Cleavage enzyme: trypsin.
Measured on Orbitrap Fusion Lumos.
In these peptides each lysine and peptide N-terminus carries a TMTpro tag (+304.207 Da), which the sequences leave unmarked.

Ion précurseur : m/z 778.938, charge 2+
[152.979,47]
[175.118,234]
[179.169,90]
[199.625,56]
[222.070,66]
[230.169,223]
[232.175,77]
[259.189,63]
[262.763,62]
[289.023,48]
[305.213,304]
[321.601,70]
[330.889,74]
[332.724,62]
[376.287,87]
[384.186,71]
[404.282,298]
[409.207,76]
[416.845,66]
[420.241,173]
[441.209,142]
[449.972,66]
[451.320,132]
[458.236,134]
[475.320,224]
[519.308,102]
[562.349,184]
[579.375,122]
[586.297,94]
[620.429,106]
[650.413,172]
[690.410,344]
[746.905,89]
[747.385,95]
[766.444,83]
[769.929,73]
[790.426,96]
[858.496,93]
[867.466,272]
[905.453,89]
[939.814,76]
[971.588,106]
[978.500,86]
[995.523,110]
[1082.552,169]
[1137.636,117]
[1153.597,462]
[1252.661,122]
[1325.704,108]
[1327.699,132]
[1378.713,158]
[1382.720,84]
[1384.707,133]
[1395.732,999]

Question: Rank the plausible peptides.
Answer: VASQPALQGPER
Match confidence: confident
Not ruled out: none

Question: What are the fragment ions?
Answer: y(11) 1153.597, b(4) 690.410, whole tag 305.213, b(1) 404.282, y(8) 867.466, y(1) 175.118, b(2) 475.320, b(3) 562.349, y(10) 1082.552, y(4)-17 441.209, y(4) 458.236, y(9) 995.523, b(7) 971.588, y(5) 586.297, b(6) 858.496, a(1) 376.287, y(9)-17 978.500, parent-18(2+) 769.929, y(3)-17 384.186

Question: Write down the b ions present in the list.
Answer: b1, b2, b3, b4, b6 and b7.